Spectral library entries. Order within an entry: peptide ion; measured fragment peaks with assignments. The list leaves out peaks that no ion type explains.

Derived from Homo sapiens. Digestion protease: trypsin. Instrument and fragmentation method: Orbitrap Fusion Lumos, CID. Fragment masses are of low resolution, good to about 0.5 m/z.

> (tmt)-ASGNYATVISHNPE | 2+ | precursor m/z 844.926
359.08	2 [y3]
583.23	3 [y5]
656.90	13 [b11-H2O++]
665.92	7 [b11++]
696.30	2 [y6]
722.94	100 [b12++]
771.27	2 [b13++]
793.33	2 [b6]
894.36	3 [b7]
993.39	8 [b8]
994.49	2 [b8 M+1]
1106.44	14 [b9]
1107.49	6 [b9 M+1]
1175.50	3 [b10-H2O]
1193.43	8 [b10]
1194.53	4 [b10 M+1]
1330.53	2 [b11]
1331.63	1 [b11 M+1]
Conf.: near certain

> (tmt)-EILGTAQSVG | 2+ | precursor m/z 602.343
593.29	100 [precursor-H2O++]
743.33	16 [b5]
814.35	16 [b6]
942.38	21 [b7]
1011.38	29 [b8-H2O]
1029.41	17 [b8]
Conf.: near certain